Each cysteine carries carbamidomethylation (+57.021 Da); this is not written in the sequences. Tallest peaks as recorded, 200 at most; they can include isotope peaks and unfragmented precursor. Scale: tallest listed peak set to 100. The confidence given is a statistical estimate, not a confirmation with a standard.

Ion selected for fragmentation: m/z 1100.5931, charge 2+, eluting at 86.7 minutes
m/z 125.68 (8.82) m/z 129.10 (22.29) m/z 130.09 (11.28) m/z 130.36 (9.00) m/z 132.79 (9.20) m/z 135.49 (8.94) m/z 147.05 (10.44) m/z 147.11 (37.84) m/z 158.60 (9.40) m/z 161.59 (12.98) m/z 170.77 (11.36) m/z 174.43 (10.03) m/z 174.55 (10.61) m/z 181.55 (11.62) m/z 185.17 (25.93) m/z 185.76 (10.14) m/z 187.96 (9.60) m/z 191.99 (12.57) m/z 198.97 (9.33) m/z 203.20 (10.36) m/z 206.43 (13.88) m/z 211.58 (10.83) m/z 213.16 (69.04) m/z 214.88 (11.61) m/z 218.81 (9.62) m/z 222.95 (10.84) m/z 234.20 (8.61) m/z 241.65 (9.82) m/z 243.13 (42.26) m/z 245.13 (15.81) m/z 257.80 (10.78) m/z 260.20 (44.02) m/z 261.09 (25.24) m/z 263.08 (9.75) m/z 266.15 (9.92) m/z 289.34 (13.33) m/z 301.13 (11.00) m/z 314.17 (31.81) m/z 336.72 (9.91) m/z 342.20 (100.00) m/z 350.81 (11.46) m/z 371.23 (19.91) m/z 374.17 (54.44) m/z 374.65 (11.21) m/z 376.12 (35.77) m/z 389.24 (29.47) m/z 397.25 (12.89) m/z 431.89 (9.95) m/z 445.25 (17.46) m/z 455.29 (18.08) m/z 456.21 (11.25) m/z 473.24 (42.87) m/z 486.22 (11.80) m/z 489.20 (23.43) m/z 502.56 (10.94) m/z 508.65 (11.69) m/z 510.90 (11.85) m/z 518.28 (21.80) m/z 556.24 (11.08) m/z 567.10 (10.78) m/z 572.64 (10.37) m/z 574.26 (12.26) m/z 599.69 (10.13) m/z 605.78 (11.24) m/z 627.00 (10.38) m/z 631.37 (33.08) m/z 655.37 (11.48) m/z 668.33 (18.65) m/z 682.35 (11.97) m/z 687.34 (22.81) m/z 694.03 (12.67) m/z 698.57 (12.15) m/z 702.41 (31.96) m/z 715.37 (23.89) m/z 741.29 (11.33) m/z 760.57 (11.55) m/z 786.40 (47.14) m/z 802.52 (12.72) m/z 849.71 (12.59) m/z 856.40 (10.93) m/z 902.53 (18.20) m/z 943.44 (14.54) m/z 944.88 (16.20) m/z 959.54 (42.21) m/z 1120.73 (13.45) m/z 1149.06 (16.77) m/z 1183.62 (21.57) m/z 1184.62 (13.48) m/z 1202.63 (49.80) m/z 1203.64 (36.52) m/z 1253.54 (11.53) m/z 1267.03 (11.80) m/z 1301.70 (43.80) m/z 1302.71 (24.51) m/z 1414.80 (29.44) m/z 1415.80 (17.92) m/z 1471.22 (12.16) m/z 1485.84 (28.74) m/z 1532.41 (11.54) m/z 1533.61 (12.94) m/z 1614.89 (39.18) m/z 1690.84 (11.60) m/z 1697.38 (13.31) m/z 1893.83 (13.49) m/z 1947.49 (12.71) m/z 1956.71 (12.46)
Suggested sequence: VLEMLEALVNEGSLALEELK
Match probability: 0.99
PTMs: none
Calculated mass: 2199.1708 Da
Mass error: +0.4 ppm
Intensity explained: 46%
Protein: RILP-like protein 2 (RILPL2, Q969X0)
Organism: Homo sapiens
Neutral mass: 2199.172 Da
Order not shown by the fragments: V1-L2, L5-E6, N10-E11, S13-L14
Peaks accounted for: 147.11 -> y1 +K; 260.20 -> y2 +L; 389.24 -> y3 +E; 518.28 -> y4 +E; 631.37 -> y5 +L; 702.41 -> y6 +A; 902.53 -> y8 +SL; 959.54 -> y9 +G; 1202.63 -> y11 +NE; 1301.70 -> y12 +V; 1414.80 -> y13 +L; 1485.84 -> y14 +A; 213.16 -> b2 +VL; 342.20 -> b3 +E; 473.24 -> b4 +M; 715.37 -> b6 +LE; 786.40 -> b7 +A; 129.10 -> y1-H2O; 130.09 -> y1-NH3; 371.23 -> y3-H2O; 185.17 -> a2; 445.25 -> a4; 314.17 -> int. LEA; 374.17 -> int. LEM; 1302.71 -> y12 M+1; 1415.80 -> y13 M+1

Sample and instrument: The sample under study is from Homo sapiens. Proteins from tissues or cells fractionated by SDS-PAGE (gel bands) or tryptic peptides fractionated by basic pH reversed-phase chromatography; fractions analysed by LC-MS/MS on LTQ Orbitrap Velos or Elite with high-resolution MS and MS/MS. The sample: clinical group: histologically normal; time: adult; material: monocytes; extract: basic reversed-phase peptide fractionation; method: basic reversed-phase fractionation, LTQ Orbitrap Elite; fraction: 05. Proteins were proteolysed with trypsin. Method used for fragmentation: HCD.